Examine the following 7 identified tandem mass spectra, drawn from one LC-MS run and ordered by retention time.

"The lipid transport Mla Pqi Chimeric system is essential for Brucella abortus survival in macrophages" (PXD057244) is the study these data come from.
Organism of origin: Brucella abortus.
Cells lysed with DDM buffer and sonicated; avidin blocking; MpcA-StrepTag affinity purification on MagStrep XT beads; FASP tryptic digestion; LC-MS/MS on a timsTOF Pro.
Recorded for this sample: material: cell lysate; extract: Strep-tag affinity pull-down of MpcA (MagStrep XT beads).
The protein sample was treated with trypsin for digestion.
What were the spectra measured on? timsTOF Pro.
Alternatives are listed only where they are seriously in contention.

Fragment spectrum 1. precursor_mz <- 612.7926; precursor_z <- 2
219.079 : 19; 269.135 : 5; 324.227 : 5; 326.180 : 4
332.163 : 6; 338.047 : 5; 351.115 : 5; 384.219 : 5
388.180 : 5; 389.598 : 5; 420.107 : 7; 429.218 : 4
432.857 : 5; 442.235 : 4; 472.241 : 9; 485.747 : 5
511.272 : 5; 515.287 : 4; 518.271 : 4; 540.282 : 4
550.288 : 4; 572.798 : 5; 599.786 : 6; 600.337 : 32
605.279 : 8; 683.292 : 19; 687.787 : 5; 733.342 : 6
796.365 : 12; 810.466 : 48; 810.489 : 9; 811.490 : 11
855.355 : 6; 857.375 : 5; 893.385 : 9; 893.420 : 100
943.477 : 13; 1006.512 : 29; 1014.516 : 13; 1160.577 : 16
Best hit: AM(ox)IPLGSC(cam)TMK [0.90]
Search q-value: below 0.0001
Stretches of unproven order: A1-M2, G6-K11
Peak assignments: {"y6": 683.292, "y7": 796.365, "y8": 893.420, "y9": 1006.512, "b2": 219.079, "b3": 332.163, "b4": 429.218, "int IPL": 324.227}

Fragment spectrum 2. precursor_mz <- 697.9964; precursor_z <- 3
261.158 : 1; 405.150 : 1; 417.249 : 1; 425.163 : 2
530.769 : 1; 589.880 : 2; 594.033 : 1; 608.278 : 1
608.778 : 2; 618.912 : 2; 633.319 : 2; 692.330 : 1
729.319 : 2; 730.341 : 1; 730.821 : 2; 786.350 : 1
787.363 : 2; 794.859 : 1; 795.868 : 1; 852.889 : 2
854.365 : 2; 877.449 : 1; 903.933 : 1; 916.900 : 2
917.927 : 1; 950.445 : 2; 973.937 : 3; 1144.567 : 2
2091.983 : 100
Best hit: TREGNDLYHEMIESGVNK [0.90]
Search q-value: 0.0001
Stretches of unproven order: T1-R2, E3-E10, M11-I12, G15-V16, N17-K18
Peak assignments: {"y2": 261.158, "y4": 417.249, "y6": 633.319, "y8": 877.449, "y16^2": 917.927, "b10^2": 608.278, "b12^2": 730.341, "b13^2": 794.859, "b13-NH3^2": 786.350, "precursor-NH3^3": 692.330, "precursor": 2091.983}

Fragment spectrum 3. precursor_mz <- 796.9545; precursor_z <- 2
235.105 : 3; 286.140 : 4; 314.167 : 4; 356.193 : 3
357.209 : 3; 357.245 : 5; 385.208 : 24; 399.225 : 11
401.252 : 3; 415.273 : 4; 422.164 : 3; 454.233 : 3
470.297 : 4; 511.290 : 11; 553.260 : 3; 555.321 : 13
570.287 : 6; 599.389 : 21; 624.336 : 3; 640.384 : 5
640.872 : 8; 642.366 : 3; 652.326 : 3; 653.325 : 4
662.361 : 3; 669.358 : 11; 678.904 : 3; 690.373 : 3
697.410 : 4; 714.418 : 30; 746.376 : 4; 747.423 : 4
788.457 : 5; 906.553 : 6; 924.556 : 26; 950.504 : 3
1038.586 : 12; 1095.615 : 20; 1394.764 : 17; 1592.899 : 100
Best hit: VVDALGNPIDGKGPIK [0.99]
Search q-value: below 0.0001
Stretches of unproven order: P8-I9, G11-G13, P14-K16
Peak assignments: {"y3": 357.245, "y6": 599.389, "y7": 714.418, "y9": 924.556, "y10": 1038.586, "y11": 1095.615, "y13^2": 640.384, "y14": 1394.764, "y15^2": 747.423, "b3": 314.167, "b4": 385.208, "b6": 555.321, "b7": 669.358, "y9-H2O": 906.553, "y10-NH3^2": 511.290, "b7-NH3": 652.326, "precursor": 1592.899, "int VDA": 286.140, "int ALGN": 356.193, "int VDAL": 399.225}

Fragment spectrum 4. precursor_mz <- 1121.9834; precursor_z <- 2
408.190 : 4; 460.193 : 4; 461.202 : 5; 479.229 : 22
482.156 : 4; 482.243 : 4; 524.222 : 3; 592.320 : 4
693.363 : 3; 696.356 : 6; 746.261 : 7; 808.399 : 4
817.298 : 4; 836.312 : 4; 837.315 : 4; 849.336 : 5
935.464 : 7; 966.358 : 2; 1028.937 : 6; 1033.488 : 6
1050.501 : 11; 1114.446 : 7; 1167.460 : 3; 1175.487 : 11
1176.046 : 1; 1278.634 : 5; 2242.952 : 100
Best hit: EGIC(cam)GSC(cam)AMNIDGANTLAC(cam)TK [0.90]
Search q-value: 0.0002
Stretches of unproven order: E1-G2, I3-C4, G5-M9, N10-I11, G13-N15, C19-K21
Peak assignments: {"y3": 408.190, "y4": 479.229, "y5": 592.320, "y6": 693.363, "y9": 935.464, "y10": 1050.501, "y19^2": 1028.937, "b4": 460.193, "b9": 966.358, "b7-H2O": 746.261, "b8-H2O": 817.298, "b11-H2O": 1175.487}

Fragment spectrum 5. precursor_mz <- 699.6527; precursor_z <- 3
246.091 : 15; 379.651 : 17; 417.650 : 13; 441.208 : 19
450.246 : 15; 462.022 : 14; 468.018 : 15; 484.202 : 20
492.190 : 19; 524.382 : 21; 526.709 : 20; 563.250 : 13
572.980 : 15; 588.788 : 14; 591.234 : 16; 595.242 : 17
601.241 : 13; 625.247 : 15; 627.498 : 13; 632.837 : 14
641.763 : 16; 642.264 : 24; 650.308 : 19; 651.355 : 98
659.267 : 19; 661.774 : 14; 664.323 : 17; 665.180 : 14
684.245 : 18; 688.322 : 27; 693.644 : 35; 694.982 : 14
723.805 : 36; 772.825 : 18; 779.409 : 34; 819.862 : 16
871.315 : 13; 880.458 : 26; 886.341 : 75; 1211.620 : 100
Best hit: FGHNEGDEPSFTQPLMYK [0.90]
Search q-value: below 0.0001
Stretches of unproven order: F1-G6, D7-E8, S10-F11, P14-L15, M16-K18
Peak assignments: {"y3": 441.208, "y5": 651.355, "y6": 779.409, "y7": 880.458, "y10": 1211.620, "b6": 642.264, "b8": 886.341, "b9^2": 492.190, "b13^2": 723.805, "b6-NH3": 625.247, "b10-H2O^2": 526.709, "b15-H2O^2": 819.862, "precursor-H2O^3": 693.644}

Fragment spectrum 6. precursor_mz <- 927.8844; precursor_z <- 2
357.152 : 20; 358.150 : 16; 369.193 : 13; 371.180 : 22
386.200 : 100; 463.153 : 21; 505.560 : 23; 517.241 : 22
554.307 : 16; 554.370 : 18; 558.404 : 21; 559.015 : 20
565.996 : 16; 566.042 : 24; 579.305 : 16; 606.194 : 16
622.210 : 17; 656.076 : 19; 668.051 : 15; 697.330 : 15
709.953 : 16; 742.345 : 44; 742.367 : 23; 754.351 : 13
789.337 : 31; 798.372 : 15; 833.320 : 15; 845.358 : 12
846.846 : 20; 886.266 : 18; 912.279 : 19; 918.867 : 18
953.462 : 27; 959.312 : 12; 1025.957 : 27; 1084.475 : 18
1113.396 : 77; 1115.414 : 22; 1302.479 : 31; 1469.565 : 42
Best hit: KDAAPAGMPGGMGGMGGMDF [0.90]
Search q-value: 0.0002
Stretches of unproven order: K1-A4, P5-M8, P9-G11, G13-D19
Peak assignments: {"y12": 1113.396, "y16": 1469.565, "b4": 386.200, "b8": 742.345, "b11": 953.462, "b12": 1084.475, "b19^2": 845.358, "precursor-H2O^2": 918.867}

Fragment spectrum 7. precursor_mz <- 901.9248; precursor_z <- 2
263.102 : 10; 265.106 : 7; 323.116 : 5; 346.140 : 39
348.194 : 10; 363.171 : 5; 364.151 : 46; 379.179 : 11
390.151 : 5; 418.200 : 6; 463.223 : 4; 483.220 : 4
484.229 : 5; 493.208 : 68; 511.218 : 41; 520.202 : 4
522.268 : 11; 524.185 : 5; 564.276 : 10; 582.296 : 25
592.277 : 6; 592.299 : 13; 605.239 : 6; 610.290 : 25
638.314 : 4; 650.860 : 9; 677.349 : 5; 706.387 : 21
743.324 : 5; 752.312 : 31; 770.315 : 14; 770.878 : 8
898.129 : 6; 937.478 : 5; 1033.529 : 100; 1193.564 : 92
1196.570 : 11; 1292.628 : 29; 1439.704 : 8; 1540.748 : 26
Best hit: DFTFVC(cam)PTEIAEFAR [0.99]
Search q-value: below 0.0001
Stretches of unproven order: D1-F2, P7-E9, I10-A11, E12-R15
Peak assignments: {"y4": 522.268, "y6": 706.387, "y9": 1033.529, "y10": 1193.564, "y11": 1292.628, "y12": 1439.704, "y13": 1540.748, "y13^2": 770.878, "b2": 263.102, "b3": 364.151, "b4": 511.218, "b5": 610.290, "b6": 770.315, "y11-NH3^2": 638.314, "b3-H2O": 346.140, "b4-H2O": 493.208, "b5-H2O": 592.277, "b6-H2O": 752.312, "a4": 483.220, "a5": 582.296, "int TFV": 348.194}